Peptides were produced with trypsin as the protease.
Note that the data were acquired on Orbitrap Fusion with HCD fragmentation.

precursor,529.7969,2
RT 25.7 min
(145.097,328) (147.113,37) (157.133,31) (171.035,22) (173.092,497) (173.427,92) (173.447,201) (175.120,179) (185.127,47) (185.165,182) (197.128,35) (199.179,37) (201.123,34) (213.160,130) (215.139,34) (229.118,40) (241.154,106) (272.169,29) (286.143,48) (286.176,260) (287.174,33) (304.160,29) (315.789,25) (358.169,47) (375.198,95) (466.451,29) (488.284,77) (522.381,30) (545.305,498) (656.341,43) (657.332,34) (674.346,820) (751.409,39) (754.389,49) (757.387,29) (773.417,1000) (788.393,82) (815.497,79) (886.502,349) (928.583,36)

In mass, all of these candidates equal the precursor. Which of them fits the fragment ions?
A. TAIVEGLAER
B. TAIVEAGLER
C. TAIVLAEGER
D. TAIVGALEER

Best fit: A

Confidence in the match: very high
Annotation: 175.120 = y(1) | 304.160 = y(2) | 375.198 = y(3) | 488.284 = y(4) | 545.305 = y(5) | 674.346 = y(6) | 773.417 = y(7) | 886.502 = y(8) | 173.092 = b(2) | 286.176 = b(3) | 358.169 = y(3)-NH3 | 656.341 = y(6)-H2O | 145.097 = a(2) | 157.133 = internal AI-CO | 185.127 = internal AI | 185.165 = internal IV-CO | 201.123 = internal VE-CO | 213.160 = internal IV | 229.118 = internal VE